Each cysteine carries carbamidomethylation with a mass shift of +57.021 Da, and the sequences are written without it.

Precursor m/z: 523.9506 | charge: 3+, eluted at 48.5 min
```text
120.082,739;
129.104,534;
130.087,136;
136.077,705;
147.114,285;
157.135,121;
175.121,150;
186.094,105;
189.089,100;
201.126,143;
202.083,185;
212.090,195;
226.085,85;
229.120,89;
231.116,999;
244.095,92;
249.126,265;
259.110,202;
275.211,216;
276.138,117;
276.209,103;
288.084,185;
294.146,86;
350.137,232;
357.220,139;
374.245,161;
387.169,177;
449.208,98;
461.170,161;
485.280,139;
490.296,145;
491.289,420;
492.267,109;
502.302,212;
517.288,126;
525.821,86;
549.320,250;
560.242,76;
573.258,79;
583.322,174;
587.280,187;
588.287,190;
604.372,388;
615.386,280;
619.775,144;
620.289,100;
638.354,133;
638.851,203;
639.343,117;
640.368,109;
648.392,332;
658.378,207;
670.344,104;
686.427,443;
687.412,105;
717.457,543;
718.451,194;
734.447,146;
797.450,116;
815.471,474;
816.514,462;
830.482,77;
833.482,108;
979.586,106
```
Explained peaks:
- imm F, 120.082
- imm Y, 136.077
- y6, 717.457
- y1-18, 129.104
- y7, 816.514
- y4, 491.289
- y5, 604.372
- y1, 147.114
- a2, 249.126
- internal DAY, 350.137
- y2, 275.211
- y11-17^2, 638.851
- b2-18, 259.110
- b3-18, 387.169
- y10^2, 583.322
- y8^2, 490.296
- y1-17, 130.087
- y11-18^2, 638.354
- y8, 979.586
- internal DAYV, 449.208
- y9^2, 525.821
ID: EFQDAYVLLSEKK - 0.99
Theoretical neutral mass: 1568.8086 Da
Precursor error: +13.6 ppm
Intensity explained: 45%
Bond coverage: 9 of 12
Protein: 60 kDa heat shock protein, mitochondrial (HSPD1, P10809)
Residues: 238-250
Taxon: Homo sapiens
Peptide ends: one end was not made by the enzyme

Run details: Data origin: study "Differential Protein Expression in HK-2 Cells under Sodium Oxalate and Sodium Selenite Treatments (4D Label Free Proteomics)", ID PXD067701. Derived from Homo sapiens. Sample conditions: strain: HK-2; material: cells. Proteins were cut into peptides with trypsin. Run on Q Exactive, fragmented with HCD.